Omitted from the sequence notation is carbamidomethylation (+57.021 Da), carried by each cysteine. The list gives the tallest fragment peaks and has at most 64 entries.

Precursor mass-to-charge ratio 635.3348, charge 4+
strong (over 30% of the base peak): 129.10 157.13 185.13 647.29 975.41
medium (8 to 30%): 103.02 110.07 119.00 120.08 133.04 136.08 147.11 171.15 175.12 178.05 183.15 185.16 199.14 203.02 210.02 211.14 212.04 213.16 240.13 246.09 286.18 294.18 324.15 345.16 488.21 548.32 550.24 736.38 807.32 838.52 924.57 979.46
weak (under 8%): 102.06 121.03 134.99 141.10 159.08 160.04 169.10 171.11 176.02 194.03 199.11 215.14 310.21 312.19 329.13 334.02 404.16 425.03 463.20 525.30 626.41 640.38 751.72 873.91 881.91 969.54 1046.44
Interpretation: ALTPLVDEVKQKGLAPACPSCQR
Assignment confidence: fairly high, 90%
Mods: only the fixed ones; Formula: C108H184N32O34S2; Monoisotopic mass: 2537.3094 Da; Mass error: +0.3 ppm; Explained intensity: 58%; Cleavages seen: 9 of 22; From protein: Testis-specific serine kinase substrate (Tsks, O54887); Neutral mass: 2537.310 Da; Residues whose order the peaks leave open: A1-L2, P4-L14, P16-A17, C21-Q22
Identified fragments: y1 (175.12) | y3 (463.20) | y4 (550.24) | y5 (647.29) | y5++ (324.15) | y6 (807.32) | y6++ (404.16) | y8 (975.41) | y8++ (488.21) | y9 (1046.44) | y20+++ (751.72) | b2 (185.13) | b3 (286.18) | a2 (157.13) | internal AP-CO (141.10) | internal AP (169.10) | internal GL (171.11) | internal PL-CO (183.15) | internal LV-CO (185.16) | internal TP (199.11) | internal PL (211.14) | internal LV (213.16) | internal LT (215.14) | internal APA (240.13) | internal LTP-H2O (294.18) | internal PLV (310.21) | internal LTP (312.19) | internal PAC (329.13) | imm(E) (102.06) | imm(C(cam)) (133.04)

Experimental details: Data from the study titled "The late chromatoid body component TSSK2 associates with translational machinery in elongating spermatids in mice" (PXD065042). The material is from Mus musculus. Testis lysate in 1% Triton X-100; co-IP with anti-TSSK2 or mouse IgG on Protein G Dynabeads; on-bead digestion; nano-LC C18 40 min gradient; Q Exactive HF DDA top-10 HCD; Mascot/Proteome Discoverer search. Sample details: strain: C57BL/6; material: testis lysate; treatment: anti-TSSK2 immunoprecipitation; extract: co-immunoprecipitation on Protein G beads. Enzyme: trypsin. The mass spectrometer used was Q Exactive HF, with HCD as the fragmentation method.